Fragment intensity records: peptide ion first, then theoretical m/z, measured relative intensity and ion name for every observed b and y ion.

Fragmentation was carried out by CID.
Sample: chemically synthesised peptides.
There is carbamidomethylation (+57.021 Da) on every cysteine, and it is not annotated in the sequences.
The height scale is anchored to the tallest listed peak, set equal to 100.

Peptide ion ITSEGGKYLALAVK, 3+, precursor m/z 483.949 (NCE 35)
(147.113, 1%) y1;(159.113, 1%) y3^2;(215.139, 16%) b2
(246.181, 1%) y2;(251.173, 1%) y5^2;(302.171, 1%) b3
(317.218, 2%) y3;(337.179, 1%) b7^2;(389.247, 3%) y7^2
(418.711, 1%) b8^2;(430.302, 4%) y4;(431.214, 3%) b4
(453.295, 1%) y8^2;(475.253, 4%) b9^2;(488.235, 1%) b5
(501.340, 9%) y5;(510.316, 13%) y10^2;(510.772, 13%) b10^2
(545.257, 1%) b6;(567.314, 1%) b11^2;(574.837, 6%) y11^2
(602.832, 1%) b12^2;(614.424, 3%) y6;(618.353, 100%) y12^2
(652.366, 2%) b13^2;(668.877, 97%) y13^2;(777.487, 3%) y7
(836.415, 2%) b8;(949.499, 1%) b9;(962.603, 1%) y9
(1019.625, 1%) y10;(1020.536, 1%) b10;(1204.657, 1%) b12

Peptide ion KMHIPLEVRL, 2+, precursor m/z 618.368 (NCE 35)
(260.143, 12%) b2;(288.203, 1%) y2;(304.173, 2%) b5^2
(315.203, 1%) y5^2;(360.715, 1%) b6^2;(387.271, 18%) y3
(397.202, 3%) b3;(420.271, 1%) y7^2;(425.236, 2%) b7^2
(488.801, 15%) y8^2;(510.286, 27%) b4;(516.314, 5%) y4
(552.821, 48%) b9^2;(554.321, 33%) y9^2;(607.338, 2%) b5
(629.398, 1%) y5;(720.423, 1%) b6;(726.451, 100%) y6
(839.535, 15%) y7;(849.465, 11%) b7;(948.534, 1%) b8
(976.594, 10%) y8;(1104.635, 2%) b9;(1107.634, 3%) y9

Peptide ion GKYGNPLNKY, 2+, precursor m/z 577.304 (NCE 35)
(182.081, 8%) y1;(186.124, 25%) b2;(309.156, 1%) b6^2
(310.176, 20%) y2;(349.187, 29%) b3;(403.214, 1%) y7^2
(406.208, 12%) b4;(422.719, 2%) b8^2;(424.219, 23%) y3
(484.745, 3%) y8^2;(486.767, 30%) b9^2;(520.251, 50%) b5
(537.303, 7%) y4;(548.793, 6%) y9^2;(617.304, 14%) b6
(634.356, 80%) y5;(730.388, 43%) b7;(748.399, 15%) y6
(805.420, 59%) y7;(844.431, 46%) b8;(968.484, 100%) y8
(972.526, 21%) b9

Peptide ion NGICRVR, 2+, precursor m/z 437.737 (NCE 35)
(172.072, 38%) b2;(175.119, 100%) y1;(274.187, 34%) y2
(285.156, 60%) b3;(295.663, 12%) y4^2;(301.147, 4%) b5^2
(352.205, 34%) y5^2;(380.716, 80%) y6^2;(445.186, 1%) b4
(590.319, 47%) y4;(601.287, 55%) b5;(700.356, 90%) b6
(703.403, 4%) y5;(760.425, 3%) y6

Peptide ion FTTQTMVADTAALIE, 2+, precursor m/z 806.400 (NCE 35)
(249.123, 1%) b2;(261.145, 29%) y2;(350.171, 1%) b3
(374.229, 10%) y3;(445.266, 16%) y4;(478.230, 10%) b4
(516.303, 17%) y5;(579.277, 11%) b5;(617.350, 27%) y6
(710.318, 78%) b6;(809.386, 4%) b7;(880.423, 50%) b8
(902.483, 70%) y9;(995.450, 34%) b9;(1033.523, 11%) y10
(1096.498, 21%) b10;(1134.571, 7%) y11;(1167.535, 20%) b11
(1238.572, 55%) b12;(1262.630, 3%) y12;(1351.656, 100%) b13
(1464.725, 7%) y14;(1464.740, 7%) b14

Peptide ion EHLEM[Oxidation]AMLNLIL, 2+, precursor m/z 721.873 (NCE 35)
(245.186, 4%) y2;(267.109, 2%) b2;(358.270, 1%) y3
(364.158, 1%) b6^2;(380.193, 1%) b3;(429.678, 1%) b7^2
(472.313, 1%) y4;(486.220, 1%) b8^2;(509.235, 1%) b4
(543.241, 5%) b9^2;(585.397, 5%) y5;(599.783, 66%) b10^2
(656.271, 100%) b5;(656.325, 100%) b11^2;(716.438, 1%) y6
(727.308, 1%) b6;(858.348, 3%) b7;(934.510, 1%) y8
(971.432, 5%) b8;(1063.553, 2%) y9;(1085.475, 4%) b9
(1176.637, 1%) y10;(1198.559, 19%) b10;(1311.644, 1%) b11
(1313.696, 1%) y11

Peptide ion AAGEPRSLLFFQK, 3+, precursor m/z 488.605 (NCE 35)
(143.081, 2%) b2;(147.113, 1%) y1;(200.103, 1%) b3
(275.171, 1%) y2;(285.158, 1%) y4^2;(291.653, 1%) b6^2
(329.146, 5%) b4;(335.169, 1%) b7^2;(341.700, 1%) y5^2
(391.711, 2%) b8^2;(398.242, 1%) y6^2;(422.240, 1%) y3
(426.198, 1%) b5;(441.758, 1%) y7^2;(448.253, 2%) b9^2
(519.808, 1%) y8^2;(521.788, 1%) b10^2;(568.335, 29%) y9^2
(569.308, 6%) y4;(582.299, 1%) b6;(595.322, 1%) b11^2
(632.856, 2%) y10^2;(659.351, 1%) b12^2;(661.367, 100%) y11^2
(669.331, 1%) b7;(682.392, 2%) y5;(696.885, 10%) y12^2
(782.416, 1%) b8;(882.508, 1%) y7;(895.500, 1%) b9
(1038.609, 1%) y8;(1042.568, 1%) b10

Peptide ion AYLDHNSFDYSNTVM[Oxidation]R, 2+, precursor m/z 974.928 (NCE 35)
(322.154, 2%) y2;(348.192, 2%) b3;(421.223, 4%) y3
(463.219, 3%) b4;(501.221, 1%) y8^2;(522.270, 7%) y4
(532.228, 1%) b9^2;(600.278, 30%) b5;(618.272, 2%) y10^2
(636.313, 8%) y5;(657.275, 1%) b11^2;(675.293, 1%) y11^2
(714.297, 37%) b12^2;(714.321, 37%) b6;(723.345, 24%) y6
(743.823, 69%) y12^2;(764.821, 2%) b13^2;(801.336, 47%) y13^2
(801.353, 47%) b7;(857.878, 25%) y14^2;(886.409, 100%) y7
(887.872, 12%) b15^2;(939.410, 8%) y15^2;(948.421, 26%) b8
(1001.436, 33%) y8;(1063.448, 100%) b9;(1148.504, 33%) y9
(1226.511, 29%) b10;(1235.536, 65%) y10;(1313.543, 6%) b11
(1349.579, 62%) y11;(1427.586, 8%) b12;(1486.638, 12%) y12
(1528.634, 6%) b13;(1601.665, 9%) y13;(1627.702, 8%) b14
(1714.749, 2%) y14;(1774.738, 7%) b15

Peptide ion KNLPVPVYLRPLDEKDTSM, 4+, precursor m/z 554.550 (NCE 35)
(227.145, 1%) b4^2;(237.090, 1%) y2;(243.145, 2%) b2
(276.679, 3%) b5^2;(291.134, 1%) y5^2;(325.205, 21%) b6^2
(338.138, 6%) y3;(355.655, 1%) y6^2;(356.229, 4%) b3
(374.739, 6%) b7^2;(394.245, 1%) b10^3;(413.168, 1%) y7^2
(426.596, 1%) b11^3;(435.555, 2%) y11^3;(453.165, 11%) y4
(453.282, 11%) b4;(456.271, 4%) b8^2;(464.290, 1%) b12^3
(469.710, 1%) y8^2;(502.633, 1%) b13^3;(512.813, 2%) b9^2
(518.237, 3%) y9^2;(545.647, 4%) b14^3;(552.350, 1%) b5
(555.284, 1%) y14^3;(581.260, 1%) y5;(588.306, 1%) y15^3
(588.345, 1%) b15^3;(590.864, 1%) b10^2;(596.287, 8%) y10^2
(620.657, 1%) y16^3;(626.688, 1%) b16^3;(639.390, 1%) b11^2
(649.403, 1%) b6;(652.829, 24%) y11^2;(658.352, 1%) y17^3
(660.370, 3%) b17^3;(689.381, 3%) b18^3;(695.932, 2%) b12^2
(696.366, 2%) y18^3;(710.303, 4%) y6;(734.361, 100%) y12^2
(748.472, 11%) b7;(753.446, 1%) b13^2;(783.895, 35%) y13^2
(817.967, 1%) b14^2;(825.329, 1%) y7;(832.422, 52%) y14^2
(911.535, 1%) b8;(930.482, 1%) y16^2;(938.414, 1%) y8
(939.528, 1%) b16^2;(990.052, 1%) b17^2;(1024.619, 1%) b9
(1033.568, 1%) b18^2;(1035.466, 1%) y9;(1180.720, 1%) b10
(1191.567, 1%) y10

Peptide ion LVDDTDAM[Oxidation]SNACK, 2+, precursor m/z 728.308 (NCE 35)
(213.160, 5%) b2;(307.143, 13%) y2;(328.187, 9%) b3
(378.181, 10%) y3;(399.168, 1%) y7^2;(443.214, 10%) b4
(456.681, 1%) y8^2;(492.223, 15%) y4;(507.205, 4%) y9^2
(544.261, 17%) b5;(564.718, 1%) y10^2;(579.255, 40%) y5
(622.232, 41%) y11^2;(659.288, 24%) b6;(671.766, 12%) y12^2
(730.325, 1%) b7;(797.328, 40%) y7;(877.361, 21%) b8
(912.355, 47%) y8;(964.393, 9%) b9;(1013.403, 32%) y9
(1078.436, 7%) b10;(1128.430, 25%) y10;(1149.473, 12%) b11
(1243.457, 100%) y11;(1309.504, 11%) b12;(1342.525, 1%) y12

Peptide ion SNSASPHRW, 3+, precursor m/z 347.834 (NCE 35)
(202.082, 24%) b2;(205.097, 1%) y1;(249.632, 1%) y3^2
(289.114, 2%) b3;(298.159, 3%) y4^2;(341.151, 4%) b7^2
(341.675, 4%) y5^2;(360.151, 1%) b4;(361.198, 1%) y2
(377.193, 12%) y6^2;(419.202, 1%) b8^2;(420.709, 100%) y7^2
(447.183, 1%) b5;(477.731, 7%) y8^2;(498.257, 1%) y3
(595.310, 1%) y4;(682.342, 1%) y5;(753.379, 1%) y6

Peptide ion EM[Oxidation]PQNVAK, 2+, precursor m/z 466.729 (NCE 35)
(147.113, 16%) y1;(218.150, 14%) y2;(277.085, 15%) b2
(317.218, 24%) y3;(328.690, 85%) y6^2;(374.138, 4%) b3
(402.208, 36%) y7^2;(431.261, 57%) y4;(502.197, 7%) b4
(656.373, 100%) y6;(715.308, 3%) b6;(786.345, 13%) b7

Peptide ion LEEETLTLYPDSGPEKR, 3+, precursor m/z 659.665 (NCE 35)
(243.134, 7%) b2;(265.158, 1%) y4^2;(303.214, 1%) y2
(337.185, 2%) y6^2;(372.177, 2%) b3;(394.698, 1%) y7^2
(432.257, 1%) y3;(443.225, 4%) y8^2;(501.219, 2%) b4
(524.757, 9%) y9^2;(529.309, 1%) y4;(581.299, 3%) y10^2
(602.267, 2%) b5;(631.822, 17%) y11^2;(673.363, 2%) y6
(688.364, 9%) y12^2;(715.351, 2%) b6;(738.888, 13%) y13^2
(788.390, 1%) y7;(803.410, 15%) y14^2;(816.399, 1%) b7
(867.931, 100%) y15^2;(885.442, 3%) y8;(901.938, 1%) b16^2
(929.483, 1%) b8;(1048.506, 1%) y9;(1092.546, 1%) b9
(1161.590, 1%) y10;(1262.638, 1%) y11;(1304.626, 1%) b11

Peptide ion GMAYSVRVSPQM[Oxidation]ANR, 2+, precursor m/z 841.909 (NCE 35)
(260.106, 5%) b3;(289.162, 3%) y2;(360.199, 6%) y3
(383.189, 4%) b7^2;(410.193, 2%) y7^2;(423.170, 8%) b4
(476.239, 3%) b9^2;(507.234, 6%) y4;(510.202, 8%) b5
(537.777, 7%) y9^2;(587.311, 7%) y10^2;(609.270, 14%) b6
(630.828, 13%) y11^2;(635.293, 8%) y5;(662.313, 13%) b12^2
(697.831, 17%) b13^2;(712.359, 14%) y12^2;(732.346, 37%) y6
(747.878, 14%) y13^2;(754.853, 9%) b14^2;(765.371, 41%) b7
(813.398, 8%) y14^2;(819.378, 100%) y7;(864.440, 30%) b8
(918.446, 36%) y8;(951.472, 84%) b9;(1048.524, 8%) b10
(1074.547, 4%) y9;(1176.583, 19%) b11;(1260.648, 8%) y11
(1323.618, 7%) b12;(1394.656, 5%) b13;(1423.711, 1%) y12
(1508.698, 35%) b14